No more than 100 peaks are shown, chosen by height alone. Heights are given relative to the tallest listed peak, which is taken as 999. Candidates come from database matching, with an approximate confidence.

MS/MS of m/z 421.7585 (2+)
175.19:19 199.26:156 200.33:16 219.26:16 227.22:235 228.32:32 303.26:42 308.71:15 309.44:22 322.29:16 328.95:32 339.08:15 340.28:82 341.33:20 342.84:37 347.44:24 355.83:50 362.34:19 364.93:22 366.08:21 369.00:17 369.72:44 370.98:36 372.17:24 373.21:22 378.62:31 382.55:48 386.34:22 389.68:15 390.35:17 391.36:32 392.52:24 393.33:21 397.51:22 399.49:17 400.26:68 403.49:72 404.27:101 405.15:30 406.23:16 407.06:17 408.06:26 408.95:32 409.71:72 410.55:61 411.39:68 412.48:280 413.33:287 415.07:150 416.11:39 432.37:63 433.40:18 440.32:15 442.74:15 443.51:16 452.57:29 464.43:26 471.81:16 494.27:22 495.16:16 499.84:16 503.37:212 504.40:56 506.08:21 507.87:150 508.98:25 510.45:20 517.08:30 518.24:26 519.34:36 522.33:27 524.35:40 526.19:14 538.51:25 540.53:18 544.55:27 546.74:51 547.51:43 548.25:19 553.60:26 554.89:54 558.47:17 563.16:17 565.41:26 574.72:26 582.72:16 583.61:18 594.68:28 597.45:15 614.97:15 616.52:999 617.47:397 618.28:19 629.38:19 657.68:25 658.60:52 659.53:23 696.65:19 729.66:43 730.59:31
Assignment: ILLAEQR
Probability correct: 99%
Modified residues: none | Cleavages seen: 4 of 6 | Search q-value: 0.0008 | Protein's organism: Selaginella moellendorffii
Interpreted peaks: 199.26: a2 | 227.22: b2 | 303.26: y2 | 340.28: b3 | 411.39: b4 | 432.37: y3 | 433.40: y3 13C | 503.37: y4 | 504.40: y4 13C | 616.52: y5 | 617.47: y5 13C

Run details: Material from Selaginella moellendorffii was analysed. The sample: run type: fraction series; material: green tissue; extract: native protein extract, size exclusion chromatography; fraction: SEC fraction 04. Protein digestion was performed with trypsin. Tandem mass spectra were obtained on Orbitrap Fusion Lumos. Low-resolution MS/MS; allow 0.5 m/z on fragment masses.